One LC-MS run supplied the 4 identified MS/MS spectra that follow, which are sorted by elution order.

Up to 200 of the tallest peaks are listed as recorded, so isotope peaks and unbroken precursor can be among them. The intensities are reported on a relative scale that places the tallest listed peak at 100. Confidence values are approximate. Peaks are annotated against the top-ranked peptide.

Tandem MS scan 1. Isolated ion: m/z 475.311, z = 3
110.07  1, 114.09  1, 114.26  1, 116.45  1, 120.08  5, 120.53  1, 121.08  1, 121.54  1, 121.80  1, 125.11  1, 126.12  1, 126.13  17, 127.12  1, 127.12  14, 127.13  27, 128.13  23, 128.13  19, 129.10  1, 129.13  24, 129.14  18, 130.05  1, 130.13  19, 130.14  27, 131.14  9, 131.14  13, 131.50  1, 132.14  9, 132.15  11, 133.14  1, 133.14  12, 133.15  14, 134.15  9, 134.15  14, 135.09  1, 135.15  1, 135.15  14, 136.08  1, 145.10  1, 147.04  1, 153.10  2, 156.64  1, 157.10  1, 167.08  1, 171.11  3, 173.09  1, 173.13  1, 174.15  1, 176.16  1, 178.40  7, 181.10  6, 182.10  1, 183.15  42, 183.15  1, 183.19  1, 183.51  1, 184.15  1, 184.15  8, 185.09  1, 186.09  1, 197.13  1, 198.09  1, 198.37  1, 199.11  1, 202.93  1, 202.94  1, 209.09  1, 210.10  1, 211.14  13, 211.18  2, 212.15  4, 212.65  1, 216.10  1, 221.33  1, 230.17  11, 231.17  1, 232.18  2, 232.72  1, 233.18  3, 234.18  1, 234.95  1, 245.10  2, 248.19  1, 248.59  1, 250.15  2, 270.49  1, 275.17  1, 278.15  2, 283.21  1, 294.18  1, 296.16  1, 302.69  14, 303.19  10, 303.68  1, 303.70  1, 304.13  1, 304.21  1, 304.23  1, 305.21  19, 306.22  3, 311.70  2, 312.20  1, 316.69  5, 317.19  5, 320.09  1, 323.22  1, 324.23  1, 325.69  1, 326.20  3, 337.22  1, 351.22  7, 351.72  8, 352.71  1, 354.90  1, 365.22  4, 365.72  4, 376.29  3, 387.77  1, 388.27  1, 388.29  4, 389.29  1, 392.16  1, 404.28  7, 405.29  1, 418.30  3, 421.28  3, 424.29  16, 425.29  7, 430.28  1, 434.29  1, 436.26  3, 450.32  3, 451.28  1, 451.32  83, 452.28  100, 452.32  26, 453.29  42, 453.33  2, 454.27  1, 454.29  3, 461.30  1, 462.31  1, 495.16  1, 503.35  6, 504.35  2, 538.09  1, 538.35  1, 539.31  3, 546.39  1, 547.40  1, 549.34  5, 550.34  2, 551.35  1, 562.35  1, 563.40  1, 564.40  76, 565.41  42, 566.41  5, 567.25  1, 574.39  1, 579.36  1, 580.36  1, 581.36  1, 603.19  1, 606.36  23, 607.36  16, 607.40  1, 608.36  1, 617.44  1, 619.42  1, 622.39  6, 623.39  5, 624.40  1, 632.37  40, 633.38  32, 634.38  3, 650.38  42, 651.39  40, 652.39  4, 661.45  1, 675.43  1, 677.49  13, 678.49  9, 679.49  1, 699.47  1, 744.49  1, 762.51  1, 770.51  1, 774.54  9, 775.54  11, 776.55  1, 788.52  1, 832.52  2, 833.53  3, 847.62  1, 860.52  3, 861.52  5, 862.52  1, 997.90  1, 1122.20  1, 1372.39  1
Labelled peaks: 451.32: y1 +K[+304.2071] | 564.40: y2 +L | 677.49: y3 +I | 774.54: y4 +P | 387.77: y4(2+) | 452.28: b1 +[+304.2071]-F | 549.34: b2 +P | 650.38: b3 +T | 860.52: b5 +PI | 434.29: y1-NH3 | 546.39: y2-H2O | 632.37: b3-H2O | 424.29: a1 | 622.39: a3 | 832.52: a5 | 171.11: PT-CO internal | 181.10: PT-H2O internal | 183.15: PI-CO internal | 199.11: PT internal | 211.14: PI internal | 278.15: PTP-H2O internal | 296.16: PTP internal | 324.23: PIL internal | 120.08: imm F | 305.21: tag ion | 126.12: tag reporter | 126.13: tag reporter | 127.12: tag reporter | 127.12: tag reporter | 127.13: tag reporter | 128.13: tag reporter | 128.13: tag reporter | 129.13: tag reporter | 129.14: tag reporter | 130.13: tag reporter | 130.14: tag reporter | 131.14: tag reporter | 131.14: tag reporter | 132.14: tag reporter | 132.15: tag reporter | 133.14: tag reporter | 133.14: tag reporter | 133.15: tag reporter | 134.15: tag reporter | 134.15: tag reporter | 135.15: tag reporter | 135.15: tag reporter | 121.08: imm F 13C | 182.10: PT-H2O internal 13C | 212.15: PI internal 13C | 306.22: tag ion 13C | 425.29: a1 13C | 452.32: y1 13C | 453.29: b1 13C | 453.33: y1 13C2 | 454.29: b1 13C2 | 550.34: b2 13C | 565.41: y2 13C | 566.41: y2 13C2 | 623.39: a3 13C | 624.40: a3 13C2 | 633.38: b3-H2O 13C | 634.38: b3-H2O 13C2 | 678.49: y3 13C | 679.49: y3 13C2
Call: [+304.2071]-FPTPILK[+304.2071]
Probability: 0.99
Close rivals: none in contention
Modified residues: a TMTpro tag on the N-terminus and a TMTpro tag on K7 | Monoisotopic mass: 1422.9096 Da | Explained intensity: 76% | Bond coverage: 6 of 6 | Protein's organism: Saccharomyces cerevisiae | Observed mass: 1422.911 Da

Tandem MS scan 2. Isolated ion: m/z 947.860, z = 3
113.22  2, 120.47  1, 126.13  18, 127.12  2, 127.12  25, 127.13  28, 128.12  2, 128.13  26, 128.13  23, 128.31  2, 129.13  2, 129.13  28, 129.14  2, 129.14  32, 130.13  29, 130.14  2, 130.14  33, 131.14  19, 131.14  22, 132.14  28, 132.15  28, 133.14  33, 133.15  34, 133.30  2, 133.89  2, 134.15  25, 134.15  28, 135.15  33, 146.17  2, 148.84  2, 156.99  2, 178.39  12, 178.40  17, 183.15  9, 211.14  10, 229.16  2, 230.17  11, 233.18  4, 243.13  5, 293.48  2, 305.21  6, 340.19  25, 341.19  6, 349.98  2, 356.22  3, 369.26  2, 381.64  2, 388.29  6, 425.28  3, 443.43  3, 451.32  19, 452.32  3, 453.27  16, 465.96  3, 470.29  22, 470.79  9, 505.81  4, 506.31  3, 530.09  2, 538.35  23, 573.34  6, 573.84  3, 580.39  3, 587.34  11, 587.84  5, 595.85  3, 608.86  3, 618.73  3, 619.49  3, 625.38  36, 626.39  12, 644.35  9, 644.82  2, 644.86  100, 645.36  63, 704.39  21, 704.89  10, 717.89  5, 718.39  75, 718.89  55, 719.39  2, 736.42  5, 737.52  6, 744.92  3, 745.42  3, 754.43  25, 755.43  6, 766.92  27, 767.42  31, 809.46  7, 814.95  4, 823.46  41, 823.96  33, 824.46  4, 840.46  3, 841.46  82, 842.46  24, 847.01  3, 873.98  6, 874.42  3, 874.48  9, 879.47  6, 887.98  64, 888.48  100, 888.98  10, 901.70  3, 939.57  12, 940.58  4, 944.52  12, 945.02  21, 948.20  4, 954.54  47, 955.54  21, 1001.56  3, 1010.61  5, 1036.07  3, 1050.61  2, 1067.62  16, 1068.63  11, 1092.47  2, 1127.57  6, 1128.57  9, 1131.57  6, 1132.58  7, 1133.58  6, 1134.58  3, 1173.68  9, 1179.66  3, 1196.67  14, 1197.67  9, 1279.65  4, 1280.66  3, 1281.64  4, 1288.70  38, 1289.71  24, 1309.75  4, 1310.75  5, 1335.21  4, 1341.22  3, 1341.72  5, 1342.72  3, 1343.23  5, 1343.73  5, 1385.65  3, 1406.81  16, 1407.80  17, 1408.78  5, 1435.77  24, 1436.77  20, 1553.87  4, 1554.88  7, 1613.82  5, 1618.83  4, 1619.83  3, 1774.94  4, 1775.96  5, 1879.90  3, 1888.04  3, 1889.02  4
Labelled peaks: 451.32: y1 +K[+304.2071] | 538.35: y2 +S | 625.38: y3 +S | 754.43: y4 +E | 841.46: y5 +S | 954.54: y6 +I | 1067.62: y7 +I | 1196.67: y8 +E | 1309.75: y9 +L | 1406.81: y10 +P | 1553.87: y11 +F | 737.52: b1 +[+304.2071]-K[+304.2071] | 369.26: b1(2+) | 939.57: b3 +SD | 470.29: b3(2+) | 1010.61: b4 +A | 505.81: b4(2+) | 1173.68: b5 +Y | 587.34: b5(2+) | 1288.70: b6 +D | 644.86: b6(2+) | 1435.77: b7 +F | 718.39: b7(2+) | 766.92: b8(2+) +P | 823.46: b9(2+) +L | 1774.94: b10 +E | 887.98: b10(2+) | 1888.04: b11 +I | 944.52: b11(2+) | 736.42: y4-H2O | 1050.61: y7-NH3 | 814.95: b9-NH3(2+) | 879.47: b10-NH3(2+) | 1036.07: b13-NH3(2+) | 183.15: PL-CO internal | 211.14: PL internal | 243.13: LE internal | 340.19: PLE internal | 356.22: LEI internal | 453.27: PLEI internal | 305.21: tag ion | 126.13: tag reporter | 127.12: tag reporter | 127.12: tag reporter | 127.13: tag reporter | 128.12: tag reporter | 128.13: tag reporter | 128.13: tag reporter | 129.13: tag reporter | 129.13: tag reporter | 129.14: tag reporter | 129.14: tag reporter | 130.13: tag reporter | 130.14: tag reporter | 130.14: tag reporter | 131.14: tag reporter | 131.14: tag reporter | 132.14: tag reporter | 132.15: tag reporter | 133.14: tag reporter | 133.15: tag reporter | 134.15: tag reporter | 134.15: tag reporter | 135.15: tag reporter | 341.19: PLE internal 13C | 452.32: y1 13C | 470.79: b3(2+) 13C | 506.31: b4(2+) 13C | 587.84: b5(2+) 13C | 626.39: y3 13C | 645.36: b6(2+) 13C | 718.89: b7(2+) 13C | 719.39: b7(2+) 13C2 | 755.43: y4 13C | 767.42: b8(2+) 13C | 823.96: b9(2+) 13C | 824.46: b9(2+) 13C2 | 842.46: y5 13C | 888.48: b10(2+) 13C | 888.98: b10(2+) 13C2 | 940.58: b3 13C | 945.02: b11(2+) 13C | 955.54: y6 13C | 1068.63: y7 13C | 1197.67: y8 13C | 1289.71: b6 13C | 1310.75: y9 13C | 1436.77: b7 13C | 1554.88: y11 13C | 1775.96: b10 13C
Call: [+304.2071]-K[+304.2071]SDAYDFPLEIISESSK[+304.2071]
Probability: 0.99
Close rivals: none in contention
Modified residues: a TMTpro tag on the N-terminus, a TMTpro tag on K1 and a TMTpro tag on K17 | Monoisotopic mass: 2840.5629 Da | Explained intensity: 85% | Bond coverage: 15 of 16 | Protein's organism: Saccharomyces cerevisiae | Observed mass: 2840.558 Da

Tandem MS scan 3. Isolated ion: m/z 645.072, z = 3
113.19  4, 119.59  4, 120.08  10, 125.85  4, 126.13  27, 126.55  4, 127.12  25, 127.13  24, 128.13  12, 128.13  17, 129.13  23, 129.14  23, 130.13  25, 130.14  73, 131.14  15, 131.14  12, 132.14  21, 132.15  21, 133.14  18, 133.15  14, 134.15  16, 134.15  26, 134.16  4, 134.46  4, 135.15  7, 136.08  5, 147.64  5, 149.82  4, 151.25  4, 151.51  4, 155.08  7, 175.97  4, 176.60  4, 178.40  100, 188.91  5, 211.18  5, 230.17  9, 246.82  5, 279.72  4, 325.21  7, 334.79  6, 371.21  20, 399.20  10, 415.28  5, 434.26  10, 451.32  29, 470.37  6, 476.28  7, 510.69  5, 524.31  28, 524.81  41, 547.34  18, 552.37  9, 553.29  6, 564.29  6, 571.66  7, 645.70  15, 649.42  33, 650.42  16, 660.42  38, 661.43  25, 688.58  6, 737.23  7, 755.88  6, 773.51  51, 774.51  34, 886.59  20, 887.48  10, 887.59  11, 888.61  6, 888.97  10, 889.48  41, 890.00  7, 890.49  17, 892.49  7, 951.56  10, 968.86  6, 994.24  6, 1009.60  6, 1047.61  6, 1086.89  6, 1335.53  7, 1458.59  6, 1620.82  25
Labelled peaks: 451.32: y1 +K[+304.2071] | 552.37: y2 +T | 649.42: y3 +P | 325.21: y3(2+) | 1047.61: y7 | 524.31: y7(2+) | 434.26: b1 +[+304.2071]-E | 547.34: b2 +L | 660.42: b3 +L | 773.51: b4 +L | 886.59: b5 +I | 399.20: PPGF internal | 120.08: imm F | 126.13: tag reporter | 127.12: tag reporter | 127.13: tag reporter | 128.13: tag reporter | 128.13: tag reporter | 129.13: tag reporter | 129.14: tag reporter | 130.13: tag reporter | 130.14: tag reporter | 131.14: tag reporter | 131.14: tag reporter | 132.14: tag reporter | 132.15: tag reporter | 133.14: tag reporter | 133.15: tag reporter | 134.15: tag reporter | 134.15: tag reporter | 134.16: tag reporter | 135.15: tag reporter | 650.42: y3 13C | 661.43: b3 13C | 774.51: b4 13C | 887.59: b5 13C
Call: [+304.2071]-ELLLIPPGFPTK[+304.2071]
Probability: 0.99
Close rivals: none in contention
Modified residues: a TMTpro tag on the N-terminus and a TMTpro tag on K12 | Monoisotopic mass: 1932.1945 Da | Explained intensity: 60% | Bond coverage: 8 of 11 | Protein's organism: Saccharomyces cerevisiae | Observed mass: 1932.194 Da

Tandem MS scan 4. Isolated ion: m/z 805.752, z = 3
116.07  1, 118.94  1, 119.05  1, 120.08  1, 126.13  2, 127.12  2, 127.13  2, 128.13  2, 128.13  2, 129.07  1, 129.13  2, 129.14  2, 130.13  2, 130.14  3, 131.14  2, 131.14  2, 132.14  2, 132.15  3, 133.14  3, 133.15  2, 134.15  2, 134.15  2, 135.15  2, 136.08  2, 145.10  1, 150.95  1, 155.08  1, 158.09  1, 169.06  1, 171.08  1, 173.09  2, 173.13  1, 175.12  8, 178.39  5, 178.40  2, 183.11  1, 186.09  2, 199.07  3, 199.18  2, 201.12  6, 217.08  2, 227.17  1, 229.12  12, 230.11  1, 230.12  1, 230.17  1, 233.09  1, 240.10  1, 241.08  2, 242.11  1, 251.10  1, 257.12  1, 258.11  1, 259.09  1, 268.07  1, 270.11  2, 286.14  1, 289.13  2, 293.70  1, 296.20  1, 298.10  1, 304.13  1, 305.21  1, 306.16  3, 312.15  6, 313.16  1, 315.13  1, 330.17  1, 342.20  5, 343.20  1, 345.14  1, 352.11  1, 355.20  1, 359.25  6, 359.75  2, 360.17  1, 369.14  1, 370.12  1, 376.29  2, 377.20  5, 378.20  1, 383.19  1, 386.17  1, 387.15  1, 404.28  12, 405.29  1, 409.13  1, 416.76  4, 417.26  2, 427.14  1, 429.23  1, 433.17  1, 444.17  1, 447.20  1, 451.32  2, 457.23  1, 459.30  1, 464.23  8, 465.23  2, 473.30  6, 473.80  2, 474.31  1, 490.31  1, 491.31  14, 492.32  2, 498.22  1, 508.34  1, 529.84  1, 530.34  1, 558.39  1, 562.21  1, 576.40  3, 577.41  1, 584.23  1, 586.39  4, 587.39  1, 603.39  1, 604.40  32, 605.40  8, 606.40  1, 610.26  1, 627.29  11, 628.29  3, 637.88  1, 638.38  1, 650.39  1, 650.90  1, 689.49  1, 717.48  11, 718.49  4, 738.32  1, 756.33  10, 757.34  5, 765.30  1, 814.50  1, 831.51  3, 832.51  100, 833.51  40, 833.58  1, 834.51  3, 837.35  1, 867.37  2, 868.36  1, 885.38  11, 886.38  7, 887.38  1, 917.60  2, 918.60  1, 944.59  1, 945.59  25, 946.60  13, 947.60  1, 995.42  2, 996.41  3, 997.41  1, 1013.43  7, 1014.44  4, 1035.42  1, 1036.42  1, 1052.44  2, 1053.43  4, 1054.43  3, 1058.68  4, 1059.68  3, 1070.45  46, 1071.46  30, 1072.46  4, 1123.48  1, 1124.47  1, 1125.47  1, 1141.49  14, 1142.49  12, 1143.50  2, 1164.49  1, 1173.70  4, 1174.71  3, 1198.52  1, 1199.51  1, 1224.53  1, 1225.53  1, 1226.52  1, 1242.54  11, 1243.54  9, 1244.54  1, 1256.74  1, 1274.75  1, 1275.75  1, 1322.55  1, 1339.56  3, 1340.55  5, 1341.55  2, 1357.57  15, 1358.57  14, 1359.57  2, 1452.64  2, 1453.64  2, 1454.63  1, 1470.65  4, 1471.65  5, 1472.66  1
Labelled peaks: 175.12: y1 +R | 306.16: y2 +M | 377.20: y3 +A | 464.23: y4 +S | 627.29: y5 +Y | 756.33: y6 +E | 885.38: y7 +E | 1013.43: y8 +Q | 1070.45: y9 +G | 1141.49: y10 +A | 1242.54: y11 +T | 1357.57: y12 +D | 1470.65: y13 +L | 404.28: b1 +[+304.2071]-V | 491.31: b2 +S | 604.40: b3 +I | 717.48: b4 +L | 832.51: b5 +D | 945.59: b6 +I | 1058.68: b7 +L | 1173.70: b8 +D | 1274.75: b9 +T | 158.09: y1-NH3 | 289.13: y2-NH3 | 360.17: y3-NH3 | 447.20: y4-NH3 | 610.26: y5-NH3 | 738.32: y6-H2O | 867.37: y7-H2O | 995.42: y8-H2O | 996.41: y8-NH3 | 498.22: y8-H2O(2+) | 1052.44: y9-H2O | 1053.43: y9-NH3 | 1123.48: y10-H2O | 1124.47: y10-NH3 | 1224.53: y11-H2O | 1339.56: y12-H2O | 1452.64: y13-H2O | 473.30: b2-H2O | 586.39: b3-H2O | 814.50: b5-H2O | 1256.74: b9-H2O | 376.29: a1 | 576.40: a3 | 689.49: a4 | 917.60: a6 | 129.07: AG internal | 145.10: TA-CO internal | 155.08: TA-H2O internal | 173.09: TA internal | 173.13: SI-CO internal | 183.11: SI-H2O internal | 186.09: GQ internal | 199.07: DT-H2O internal | 199.18: IL-CO internal | 201.12: SI internal | 217.08: DT internal | 227.17: IL internal | 229.12: LD internal | 230.11: TAG internal | 233.09: YS-H2O internal | 240.10: QE-H2O internal | 241.08: EE-H2O internal | 251.10: YS internal | 257.12: AGQ internal | 258.11: QE internal | 259.09: EE internal | 312.15: LDT-H2O internal | 315.13: GQE internal | 330.17: LDT internal | 342.20: ILD internal | 345.14: DTAG internal | 369.14: QEE-H2O internal | 386.17: AGQE internal | 387.15: QEE internal | 429.23: SILD internal | 444.17: GQEE internal | 457.23: DILD internal | 136.08: imm Y | 305.21: tag ion | 126.13: tag reporter | 127.12: tag reporter | 127.13: tag reporter | 128.13: tag reporter | 128.13: tag reporter | 129.13: tag reporter | 129.14: tag reporter | 130.13: tag reporter | 130.14: tag reporter | 131.14: tag reporter | 131.14: tag reporter | 132.14: tag reporter | 132.15: tag reporter | 133.14: tag reporter | 133.15: tag reporter | 134.15: tag reporter | 134.15: tag reporter | 135.15: tag reporter | 230.12: LD internal 13C | 313.16: LDT-H2O internal 13C | 343.20: ILD internal 13C | 378.20: y3 13C | 405.29: b1 13C | 465.23: y4 13C | 474.31: b2-H2O 13C | 492.32: b2 13C | 577.41: a3 13C | 587.39: b3-H2O 13C | 605.40: b3 13C | 606.40: b3 13C2 | 628.29: y5 13C | 718.49: b4 13C | 757.34: y6 13C | 833.51: b5 13C | 834.51: b5 13C2 | 868.36: y7-H2O 13C | 886.38: y7 13C | 887.38: y7 13C2 | 918.60: a6 13C | 946.60: b6 13C | 947.60: b6 13C2 | 997.41: y8-NH3 13C | 1014.44: y8 13C | 1054.43: y9-NH3 13C | 1059.68: b7 13C | 1071.46: y9 13C | 1072.46: y9 13C2 | 1125.47: y10-NH3 13C | 1142.49: y10 13C | 1143.50: y10 13C2 | 1174.71: b8 13C | 1225.53: y11-H2O 13C | 1243.54: y11 13C | 1244.54: y11 13C2 | 1275.75: b9 13C | 1340.55: y12-H2O 13C | 1341.55: y12-H2O 13C2 | 1358.57: y12 13C | 1359.57: y12 13C2 | 1453.64: y13-H2O 13C | 1471.65: y13 13C | 1472.66: y13 13C2
Call: [+304.2071]-VSILDILDTAGQEEYSAMR
Probability: 0.99
Close rivals: none in contention
Modified residues: a TMTpro tag on the N-terminus | Monoisotopic mass: 2414.2324 Da | Explained intensity: 92% | Bond coverage: 18 of 18 | Observed mass: 2414.234 Da

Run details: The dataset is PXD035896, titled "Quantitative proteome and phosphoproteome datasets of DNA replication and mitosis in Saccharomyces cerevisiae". Derived from Saccharomyces cerevisiae. The sample: strain: W303; material: cells; genotype: wild type; medium: YEPD (yeast extract, peptone, glucose); method: TMT isobaric labelling. The protein sample was treated with trypsin for digestion. Fragmentation | HCD.